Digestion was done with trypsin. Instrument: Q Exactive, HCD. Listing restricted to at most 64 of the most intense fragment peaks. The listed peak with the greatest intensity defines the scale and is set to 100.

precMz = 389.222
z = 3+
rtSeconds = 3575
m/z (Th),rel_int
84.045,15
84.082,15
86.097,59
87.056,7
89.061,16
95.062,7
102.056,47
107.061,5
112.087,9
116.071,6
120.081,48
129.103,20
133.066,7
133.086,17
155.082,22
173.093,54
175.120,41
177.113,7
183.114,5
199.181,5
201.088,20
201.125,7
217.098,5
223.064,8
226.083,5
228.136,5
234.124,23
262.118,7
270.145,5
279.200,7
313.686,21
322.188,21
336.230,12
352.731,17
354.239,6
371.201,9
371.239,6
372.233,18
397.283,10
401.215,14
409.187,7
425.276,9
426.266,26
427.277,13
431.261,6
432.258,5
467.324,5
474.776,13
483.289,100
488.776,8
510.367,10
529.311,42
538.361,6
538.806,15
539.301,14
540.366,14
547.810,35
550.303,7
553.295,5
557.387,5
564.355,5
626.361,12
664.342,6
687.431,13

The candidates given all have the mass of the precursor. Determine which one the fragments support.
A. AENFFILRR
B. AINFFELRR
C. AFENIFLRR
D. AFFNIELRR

AENFFILRR (A). Matched fragment ions of the b and y series: 8 for A, 2 for B, 3 for C and 2 for D.

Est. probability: 99%
Explained peaks: 84.05 -> imm(E-H2O); 86.10 -> imm(L/I); 87.06 -> imm(N); 102.06 -> imm(E); 112.09 -> imm(R-NH3); 120.08 -> imm(F); 173.09 -> a(2); 175.12 -> y(1); 201.09 -> b(2); 234.12 -> int. NF-CO; 262.12 -> int. NF; 279.20 -> y(4)²⁺; 352.73 -> y(5)²⁺; 409.19 -> int. NFF; 426.27 -> y(6)²⁺; 427.28 -> y(3)-NH3; 474.78 -> y(7)-NH3²⁺; 483.29 -> y(7)²⁺; 538.81 -> y(8)-H2O²⁺; 539.30 -> y(8)-NH3²⁺; 540.37 -> y(4)-NH3; 547.81 -> y(8)²⁺; 557.39 -> y(4); 687.43 -> y(5)-NH3